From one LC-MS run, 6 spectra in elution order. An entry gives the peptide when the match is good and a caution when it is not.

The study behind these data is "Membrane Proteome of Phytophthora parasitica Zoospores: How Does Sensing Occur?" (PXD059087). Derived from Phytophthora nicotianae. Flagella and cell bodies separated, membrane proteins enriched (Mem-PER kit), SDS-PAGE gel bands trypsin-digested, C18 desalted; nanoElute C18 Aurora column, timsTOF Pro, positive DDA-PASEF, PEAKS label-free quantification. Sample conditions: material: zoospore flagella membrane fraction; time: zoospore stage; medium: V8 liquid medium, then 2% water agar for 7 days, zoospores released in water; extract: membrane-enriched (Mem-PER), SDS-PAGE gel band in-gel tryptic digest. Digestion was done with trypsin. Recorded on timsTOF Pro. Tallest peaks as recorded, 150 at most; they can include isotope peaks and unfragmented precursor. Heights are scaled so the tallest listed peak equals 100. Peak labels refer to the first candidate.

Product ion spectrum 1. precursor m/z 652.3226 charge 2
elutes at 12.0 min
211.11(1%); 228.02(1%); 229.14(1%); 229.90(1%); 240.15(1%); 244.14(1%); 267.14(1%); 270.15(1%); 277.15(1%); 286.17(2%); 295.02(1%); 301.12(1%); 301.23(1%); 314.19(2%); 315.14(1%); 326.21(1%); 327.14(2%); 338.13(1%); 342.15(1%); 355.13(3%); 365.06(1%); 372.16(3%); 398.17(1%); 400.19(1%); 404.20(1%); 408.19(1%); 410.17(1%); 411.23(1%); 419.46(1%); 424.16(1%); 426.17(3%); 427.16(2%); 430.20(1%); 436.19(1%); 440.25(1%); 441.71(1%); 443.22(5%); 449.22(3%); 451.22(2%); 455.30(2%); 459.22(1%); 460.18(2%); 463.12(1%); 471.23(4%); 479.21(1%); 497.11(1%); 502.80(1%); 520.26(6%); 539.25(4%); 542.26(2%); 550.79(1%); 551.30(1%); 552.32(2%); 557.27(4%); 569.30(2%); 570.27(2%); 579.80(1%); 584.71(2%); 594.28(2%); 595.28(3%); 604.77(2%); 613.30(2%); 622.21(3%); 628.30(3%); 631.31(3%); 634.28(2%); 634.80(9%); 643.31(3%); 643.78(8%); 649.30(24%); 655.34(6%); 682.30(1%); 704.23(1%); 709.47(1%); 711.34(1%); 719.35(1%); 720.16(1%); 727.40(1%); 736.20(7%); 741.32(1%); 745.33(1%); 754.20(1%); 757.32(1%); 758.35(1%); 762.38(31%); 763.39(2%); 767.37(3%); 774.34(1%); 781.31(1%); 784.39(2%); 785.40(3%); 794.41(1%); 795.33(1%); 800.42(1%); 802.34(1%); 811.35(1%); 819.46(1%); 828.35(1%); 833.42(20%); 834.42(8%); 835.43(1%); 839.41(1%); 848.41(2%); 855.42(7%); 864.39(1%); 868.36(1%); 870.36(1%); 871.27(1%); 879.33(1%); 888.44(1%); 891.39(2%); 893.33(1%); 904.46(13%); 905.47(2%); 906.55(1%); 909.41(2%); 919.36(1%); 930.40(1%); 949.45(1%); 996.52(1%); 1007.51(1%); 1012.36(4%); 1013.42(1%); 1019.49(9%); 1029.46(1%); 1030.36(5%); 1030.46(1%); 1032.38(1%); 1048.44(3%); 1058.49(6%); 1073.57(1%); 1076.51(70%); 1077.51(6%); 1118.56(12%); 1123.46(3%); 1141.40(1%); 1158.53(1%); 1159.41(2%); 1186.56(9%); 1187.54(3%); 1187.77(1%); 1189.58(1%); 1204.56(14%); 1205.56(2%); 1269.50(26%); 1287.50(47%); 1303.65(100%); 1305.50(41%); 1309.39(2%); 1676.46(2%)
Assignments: 211.11 (b_2-NH3), 267.14 (b_3-H2O), 301.12 (internal QGD), 400.19 (b_4), 449.22 (y_4), 471.23 (b_5), 520.26 (y_5), 542.26 (b_6), 594.28 (y_12-NH3^2+), 643.31 (parent-H2O^2+), 649.30 (y_6), 655.34 (b_7), 762.38 (y_7), 763.39 (y_7 isotope), 767.37 (b_8-NH3), 784.39 (b_8), 833.42 (y_8), 834.42 (y_8 isotope), 835.43 (y_8 2nd isotope), 855.42 (b_9), 904.46 (y_9), 1019.49 (y_10), 1029.46 (b_10), 1030.46 (b_10 isotope), 1058.49 (y_11-H2O), 1076.51 (y_11), 1077.51 (y_11 isotope), 1186.56 (y_12-H2O), 1187.54 (y_12-NH3), 1204.56 (y_12), 1205.56 (y_12 isotope)
Candidates, best first:
* VQGDAAIEAC[+71.0371]AGK	70%
* none of these	30%

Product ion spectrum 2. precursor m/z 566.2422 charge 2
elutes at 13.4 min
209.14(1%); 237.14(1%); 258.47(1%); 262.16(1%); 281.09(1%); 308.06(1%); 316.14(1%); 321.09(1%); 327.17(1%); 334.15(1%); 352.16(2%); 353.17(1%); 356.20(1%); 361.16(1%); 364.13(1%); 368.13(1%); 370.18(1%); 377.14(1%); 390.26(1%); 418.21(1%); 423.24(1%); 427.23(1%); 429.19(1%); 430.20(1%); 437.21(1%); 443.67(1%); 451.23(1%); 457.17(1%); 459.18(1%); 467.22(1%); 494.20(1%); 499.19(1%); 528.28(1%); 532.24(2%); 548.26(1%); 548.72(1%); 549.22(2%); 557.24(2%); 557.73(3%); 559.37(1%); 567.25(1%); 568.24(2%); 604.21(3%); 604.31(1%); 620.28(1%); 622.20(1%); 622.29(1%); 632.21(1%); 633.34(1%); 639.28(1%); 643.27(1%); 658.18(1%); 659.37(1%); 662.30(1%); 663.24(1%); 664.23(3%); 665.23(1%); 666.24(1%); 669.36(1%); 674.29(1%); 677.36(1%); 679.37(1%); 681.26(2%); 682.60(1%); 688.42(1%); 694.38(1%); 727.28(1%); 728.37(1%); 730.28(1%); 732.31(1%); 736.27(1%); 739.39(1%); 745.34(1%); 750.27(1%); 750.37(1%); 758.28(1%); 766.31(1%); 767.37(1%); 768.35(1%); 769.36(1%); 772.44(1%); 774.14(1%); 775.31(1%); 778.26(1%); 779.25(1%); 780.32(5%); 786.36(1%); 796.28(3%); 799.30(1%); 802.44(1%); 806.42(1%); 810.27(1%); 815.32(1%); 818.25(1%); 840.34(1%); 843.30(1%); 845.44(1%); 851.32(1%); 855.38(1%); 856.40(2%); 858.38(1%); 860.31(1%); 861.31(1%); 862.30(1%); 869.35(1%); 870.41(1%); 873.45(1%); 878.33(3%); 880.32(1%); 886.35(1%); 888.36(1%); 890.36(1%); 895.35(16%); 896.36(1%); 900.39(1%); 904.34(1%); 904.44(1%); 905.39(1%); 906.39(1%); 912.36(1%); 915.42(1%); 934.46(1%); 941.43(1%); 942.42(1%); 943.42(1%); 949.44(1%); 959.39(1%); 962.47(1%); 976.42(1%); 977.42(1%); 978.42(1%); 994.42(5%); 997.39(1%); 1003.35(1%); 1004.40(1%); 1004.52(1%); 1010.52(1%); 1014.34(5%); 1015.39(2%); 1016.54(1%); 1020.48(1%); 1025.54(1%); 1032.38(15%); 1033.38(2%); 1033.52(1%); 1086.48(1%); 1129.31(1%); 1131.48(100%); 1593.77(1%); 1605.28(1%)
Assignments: 209.14 (a_2), 237.14 (b_2), 334.15 (b_3-H2O), 352.16 (b_3), 423.24 (a_4), 443.67 (b_8^2+), 451.23 (b_4), 499.19 (b_9-NH3^2+), 528.28 (y_5), 557.24 (parent-H2O^2+), 557.73 (parent-NH3^2+), 604.21 (b_5), 663.24 (y_6-H2O), 664.23 (y_6-NH3), 665.23 (y_6-NH3 isotope), 666.24 (y_6-NH3 2nd isotope), 681.26 (y_6), 730.28 (a_7), 758.28 (b_7), 780.32 (y_7), 878.33 (y_8-NH3), 895.35 (y_8), 994.42 (y_9), 1131.48 (parent)
Candidates, best first:
* HVDVDPGQQV with a calcium ion in place of two protons (+37.947 Da) (unlocalised)	90%
Organism: Phytophthora nicotianae

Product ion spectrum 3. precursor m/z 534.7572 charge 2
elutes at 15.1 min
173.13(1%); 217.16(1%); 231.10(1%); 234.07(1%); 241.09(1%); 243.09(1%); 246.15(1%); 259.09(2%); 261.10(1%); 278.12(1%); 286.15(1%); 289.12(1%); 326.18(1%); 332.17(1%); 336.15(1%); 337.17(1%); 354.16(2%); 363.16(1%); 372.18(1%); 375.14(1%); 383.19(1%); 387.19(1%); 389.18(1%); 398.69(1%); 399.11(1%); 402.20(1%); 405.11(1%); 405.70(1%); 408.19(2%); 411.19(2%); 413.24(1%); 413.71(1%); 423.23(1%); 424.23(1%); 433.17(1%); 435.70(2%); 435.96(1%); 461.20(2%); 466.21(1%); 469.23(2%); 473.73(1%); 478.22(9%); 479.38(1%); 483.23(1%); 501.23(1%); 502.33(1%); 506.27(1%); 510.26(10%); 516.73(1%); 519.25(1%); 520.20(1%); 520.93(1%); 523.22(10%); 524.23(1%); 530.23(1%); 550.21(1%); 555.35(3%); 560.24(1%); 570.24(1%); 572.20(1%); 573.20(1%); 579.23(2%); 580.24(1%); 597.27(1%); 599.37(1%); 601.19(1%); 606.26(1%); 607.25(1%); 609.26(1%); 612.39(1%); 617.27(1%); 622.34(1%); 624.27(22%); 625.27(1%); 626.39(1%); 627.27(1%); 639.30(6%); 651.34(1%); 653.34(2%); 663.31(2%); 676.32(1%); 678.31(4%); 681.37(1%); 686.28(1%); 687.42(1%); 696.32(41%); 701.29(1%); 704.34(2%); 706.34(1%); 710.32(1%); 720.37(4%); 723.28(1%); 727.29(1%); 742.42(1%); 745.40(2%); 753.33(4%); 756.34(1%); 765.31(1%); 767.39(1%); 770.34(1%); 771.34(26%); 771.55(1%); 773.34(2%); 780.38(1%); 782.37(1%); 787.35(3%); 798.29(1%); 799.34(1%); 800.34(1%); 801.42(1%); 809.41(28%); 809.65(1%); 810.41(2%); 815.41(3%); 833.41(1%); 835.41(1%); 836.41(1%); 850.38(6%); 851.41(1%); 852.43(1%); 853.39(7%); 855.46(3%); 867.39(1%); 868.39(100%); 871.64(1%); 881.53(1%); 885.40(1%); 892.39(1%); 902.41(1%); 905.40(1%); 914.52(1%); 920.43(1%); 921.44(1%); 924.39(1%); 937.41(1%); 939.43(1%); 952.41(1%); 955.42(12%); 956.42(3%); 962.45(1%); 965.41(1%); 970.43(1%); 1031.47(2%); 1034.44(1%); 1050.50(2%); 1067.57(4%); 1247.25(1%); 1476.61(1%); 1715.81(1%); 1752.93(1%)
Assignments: 241.09 (b_2-H2O), 259.09 (b_2), 354.16 (b_3-H2O), 372.18 (b_3), 387.19 (internal LGES), 411.19 (b_4-H2O), 423.23 (y_3), 424.23 (y_3 isotope), 510.26 (y_4), 627.27 (b_6-H2O), 639.30 (y_5), 678.31 (y_6-H2O), 696.32 (y_6), 809.41 (y_7), 810.41 (y_7 isotope), 920.43 (y_8-H2O), 921.44 (y_8-H2O isotope)
Candidates, best first:
* EELGESFEK isolated at M+1	90%
Chemical formula: C46H70N10O19; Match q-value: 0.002; Residues whose order the peaks leave open: F7-K9

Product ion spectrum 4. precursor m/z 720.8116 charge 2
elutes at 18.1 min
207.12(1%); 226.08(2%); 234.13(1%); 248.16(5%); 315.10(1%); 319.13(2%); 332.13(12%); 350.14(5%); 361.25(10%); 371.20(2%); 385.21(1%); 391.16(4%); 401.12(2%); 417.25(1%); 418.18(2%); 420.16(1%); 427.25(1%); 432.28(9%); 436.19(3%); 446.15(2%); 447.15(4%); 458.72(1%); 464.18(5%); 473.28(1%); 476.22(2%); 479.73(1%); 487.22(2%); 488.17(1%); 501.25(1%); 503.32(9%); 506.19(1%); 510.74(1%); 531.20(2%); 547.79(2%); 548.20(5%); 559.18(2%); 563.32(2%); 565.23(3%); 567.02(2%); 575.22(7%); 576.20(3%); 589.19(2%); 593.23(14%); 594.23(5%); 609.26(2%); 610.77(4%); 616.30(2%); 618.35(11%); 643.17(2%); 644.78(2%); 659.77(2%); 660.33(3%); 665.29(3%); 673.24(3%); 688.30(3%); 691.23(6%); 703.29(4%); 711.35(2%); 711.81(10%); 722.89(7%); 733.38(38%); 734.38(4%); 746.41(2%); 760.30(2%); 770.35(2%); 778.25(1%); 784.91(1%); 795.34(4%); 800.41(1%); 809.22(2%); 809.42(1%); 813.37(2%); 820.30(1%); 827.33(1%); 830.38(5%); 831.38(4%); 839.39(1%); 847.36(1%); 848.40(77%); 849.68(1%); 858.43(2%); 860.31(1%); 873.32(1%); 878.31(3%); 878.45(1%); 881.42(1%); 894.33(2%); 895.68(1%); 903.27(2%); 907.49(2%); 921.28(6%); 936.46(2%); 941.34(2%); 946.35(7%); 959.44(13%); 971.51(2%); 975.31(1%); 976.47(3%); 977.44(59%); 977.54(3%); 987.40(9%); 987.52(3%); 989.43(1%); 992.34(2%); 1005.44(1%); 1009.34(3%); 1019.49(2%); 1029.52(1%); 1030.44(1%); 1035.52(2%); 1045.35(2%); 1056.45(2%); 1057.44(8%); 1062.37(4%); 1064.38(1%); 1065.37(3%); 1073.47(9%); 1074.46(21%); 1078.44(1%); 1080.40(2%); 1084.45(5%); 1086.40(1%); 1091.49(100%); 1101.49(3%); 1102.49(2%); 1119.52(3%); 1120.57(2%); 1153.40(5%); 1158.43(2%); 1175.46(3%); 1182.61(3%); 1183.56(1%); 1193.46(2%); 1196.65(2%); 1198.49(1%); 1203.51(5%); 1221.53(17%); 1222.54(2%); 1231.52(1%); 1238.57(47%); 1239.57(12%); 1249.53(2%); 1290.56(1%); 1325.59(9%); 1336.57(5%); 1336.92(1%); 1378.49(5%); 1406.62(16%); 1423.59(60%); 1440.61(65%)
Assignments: 248.16 (y_2), 332.13 (b_3-H2O), 350.14 (b_3), 361.25 (y_3), 371.20 (internal DAAL), 391.16 (internal FNQ[+0.9840]), 432.28 (y_4), 447.15 (b_4-NH3), 464.18 (b_4), 503.32 (y_5), 506.19 (internal FNQ[+0.9840]D), 575.22 (b_5-H2O), 576.20 (b_5-NH3), 593.23 (b_5), 594.23 (b_5 isotope), 610.77 (y_11-H2O^2+), 618.35 (y_6), 691.23 (b_6-NH3), 711.81 (parent-H2O^2+), 733.38 (y_7), 734.38 (y_7 isotope), 830.38 (y_8-H2O), 831.38 (y_8-H2O isotope), 848.40 (y_8), 921.28 (b_8-NH3), 959.44 (y_9-H2O), 977.44 (y_9), 1009.34 (b_9), 1062.37 (b_10-H2O), 1073.47 (y_10-H2O), 1074.46 (y_10-NH3), 1080.40 (b_10), 1091.49 (y_10), 1175.46 (b_11-H2O), 1193.46 (b_11), 1221.53 (y_11-NH3), 1222.54 (y_11-NH3 isotope), 1238.57 (y_11), 1239.57 (y_11 isotope), 1325.59 (y_12)
Candidates, best first:
* DSFNQ[+0.9840]DDDAALTK	99%
Chemical formula: C59H89N15O27; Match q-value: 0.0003; Residues whose order the peaks leave open: T12-K13

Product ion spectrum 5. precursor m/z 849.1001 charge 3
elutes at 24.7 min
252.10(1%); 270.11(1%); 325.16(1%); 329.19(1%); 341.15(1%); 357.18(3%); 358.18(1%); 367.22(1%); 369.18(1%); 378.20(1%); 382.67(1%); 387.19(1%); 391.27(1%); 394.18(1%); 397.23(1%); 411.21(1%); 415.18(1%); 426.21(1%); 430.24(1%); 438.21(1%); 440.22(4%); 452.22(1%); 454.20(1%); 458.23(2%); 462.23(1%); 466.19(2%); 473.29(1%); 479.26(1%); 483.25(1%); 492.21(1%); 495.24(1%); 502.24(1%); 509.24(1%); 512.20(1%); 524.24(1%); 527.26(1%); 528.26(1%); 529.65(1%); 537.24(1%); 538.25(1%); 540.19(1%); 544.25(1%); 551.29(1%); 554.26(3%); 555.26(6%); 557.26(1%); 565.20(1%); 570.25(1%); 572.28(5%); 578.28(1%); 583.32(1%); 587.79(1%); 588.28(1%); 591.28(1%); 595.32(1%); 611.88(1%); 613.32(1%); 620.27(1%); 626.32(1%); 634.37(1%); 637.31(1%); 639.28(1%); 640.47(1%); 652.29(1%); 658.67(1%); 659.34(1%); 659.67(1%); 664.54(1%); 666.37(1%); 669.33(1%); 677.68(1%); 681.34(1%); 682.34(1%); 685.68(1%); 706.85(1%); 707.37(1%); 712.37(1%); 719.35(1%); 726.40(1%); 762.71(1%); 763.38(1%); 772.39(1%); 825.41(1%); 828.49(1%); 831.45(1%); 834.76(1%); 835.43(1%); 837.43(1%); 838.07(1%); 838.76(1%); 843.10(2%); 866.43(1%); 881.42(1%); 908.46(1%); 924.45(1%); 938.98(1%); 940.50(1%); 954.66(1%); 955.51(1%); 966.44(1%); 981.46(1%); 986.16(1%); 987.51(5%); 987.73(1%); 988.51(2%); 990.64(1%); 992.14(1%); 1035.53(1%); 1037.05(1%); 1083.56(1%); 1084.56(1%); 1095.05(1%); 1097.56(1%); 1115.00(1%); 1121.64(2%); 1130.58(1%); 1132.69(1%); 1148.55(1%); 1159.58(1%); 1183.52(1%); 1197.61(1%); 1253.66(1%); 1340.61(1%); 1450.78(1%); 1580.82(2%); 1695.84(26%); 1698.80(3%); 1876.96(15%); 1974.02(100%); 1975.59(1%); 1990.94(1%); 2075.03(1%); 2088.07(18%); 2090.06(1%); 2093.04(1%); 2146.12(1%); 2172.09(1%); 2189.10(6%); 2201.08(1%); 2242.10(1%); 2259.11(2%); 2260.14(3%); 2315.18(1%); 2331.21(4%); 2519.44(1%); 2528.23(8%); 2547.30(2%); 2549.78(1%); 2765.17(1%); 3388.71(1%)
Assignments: 357.18 (b_4), 358.18 (b_4 isotope), 440.22 (b_5-H2O), 458.23 (b_5), 524.24 (internal PPEAE), 554.26 (b_6-H2O), 572.28 (b_6), 583.32 (y_5-H2O), 652.29 (b_7-NH3), 669.33 (b_7), 843.10 (parent-H2O^3+), 938.98 (y_17^2+), 955.51 (y_8), 966.44 (b_10), 987.51 (y_18^2+), 1035.53 (y_19-H2O^2+), 1095.05 (y_20^2+), 1130.58 (y_21^2+), 1450.78 (y_13), 1876.96 (y_17), 1974.02 (y_18), 2088.07 (y_19), 2172.09 (y_20-NH3), 2189.10 (y_20), 2242.10 (y_21-H2O), 2260.14 (y_21), 2331.21 (y_22)
Candidates, best first:
* DVAATNPPEAEPVAVEEPKVEEPK	90%
Chemical formula: C111H177N27O41; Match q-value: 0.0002; Residues whose order the peaks leave open: D1-V2, P8-A10, P12-E16, E17-K24

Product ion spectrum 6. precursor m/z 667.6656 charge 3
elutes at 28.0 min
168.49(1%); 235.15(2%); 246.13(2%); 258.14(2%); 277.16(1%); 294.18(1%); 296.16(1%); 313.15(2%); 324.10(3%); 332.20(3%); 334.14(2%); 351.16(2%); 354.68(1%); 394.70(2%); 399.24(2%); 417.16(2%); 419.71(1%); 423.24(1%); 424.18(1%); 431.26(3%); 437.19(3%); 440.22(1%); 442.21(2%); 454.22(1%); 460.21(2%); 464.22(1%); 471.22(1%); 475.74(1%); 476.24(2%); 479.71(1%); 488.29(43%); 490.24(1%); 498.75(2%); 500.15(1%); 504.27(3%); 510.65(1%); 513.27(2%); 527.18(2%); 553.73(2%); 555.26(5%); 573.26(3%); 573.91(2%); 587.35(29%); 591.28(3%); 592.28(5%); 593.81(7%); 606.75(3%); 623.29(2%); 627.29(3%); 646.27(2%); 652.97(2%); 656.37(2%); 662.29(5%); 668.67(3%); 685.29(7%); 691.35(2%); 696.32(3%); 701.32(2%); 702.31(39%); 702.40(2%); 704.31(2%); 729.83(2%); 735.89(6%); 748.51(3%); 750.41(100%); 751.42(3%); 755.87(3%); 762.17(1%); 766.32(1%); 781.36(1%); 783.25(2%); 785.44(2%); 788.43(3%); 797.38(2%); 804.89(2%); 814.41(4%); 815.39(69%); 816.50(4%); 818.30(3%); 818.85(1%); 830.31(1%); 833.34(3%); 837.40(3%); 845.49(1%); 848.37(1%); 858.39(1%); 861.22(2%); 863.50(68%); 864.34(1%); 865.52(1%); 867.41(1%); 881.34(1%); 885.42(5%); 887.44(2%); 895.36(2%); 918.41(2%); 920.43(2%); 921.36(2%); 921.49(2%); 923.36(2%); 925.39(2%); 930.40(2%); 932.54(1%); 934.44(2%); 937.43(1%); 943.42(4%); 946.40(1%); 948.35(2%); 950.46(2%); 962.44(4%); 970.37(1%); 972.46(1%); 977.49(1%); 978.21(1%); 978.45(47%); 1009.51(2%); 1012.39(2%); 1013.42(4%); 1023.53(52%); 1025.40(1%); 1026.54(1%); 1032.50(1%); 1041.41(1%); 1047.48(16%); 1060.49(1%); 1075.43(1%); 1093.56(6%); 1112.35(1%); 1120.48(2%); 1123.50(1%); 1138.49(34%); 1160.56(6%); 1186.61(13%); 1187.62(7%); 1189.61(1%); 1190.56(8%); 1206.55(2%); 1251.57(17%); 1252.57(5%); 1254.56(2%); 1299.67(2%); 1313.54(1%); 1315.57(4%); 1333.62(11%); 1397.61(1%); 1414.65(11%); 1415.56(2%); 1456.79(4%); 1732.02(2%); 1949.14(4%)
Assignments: 258.14 (y_2-NH3), 277.16 (internal LY), 294.18 (y_6^2+), 324.10 (internal YC[+57.0215]), 332.20 (y_3), 431.26 (y_4), 437.19 (internal LYC[+57.0215]), 471.22 (internal NNQ[+0.9840]L), 488.29 (y_5), 555.26 (b_5-H2O), 573.26 (b_5), 587.35 (y_6), 593.81 (y_10^2+), 685.29 (b_6-NH3), 702.31 (b_6), 750.41 (y_7), 751.42 (y_7 isotope), 797.38 (b_7-H2O), 815.39 (b_7), 863.50 (y_8), 950.46 (a_8), 978.45 (b_8), 1023.53 (y_9), 1120.48 (b_9-H2O), 1138.49 (b_9), 1186.61 (y_10), 1187.62 (y_10 isotope), 1251.57 (b_10), 1252.57 (b_10 isotope), 1299.67 (y_11), 1397.61 (b_11-NH3), 1414.65 (b_11)
Candidates, best first:
* KDTNNQ[+0.9840]LYC[+57.0215]IYVGVGQK	70%
* KDTN[+0.9840]NQLYC[+57.0215]IYVGVGQK	25%
Too few site-determining ions to place the modification firmly.
Organism: Phytophthora nicotianae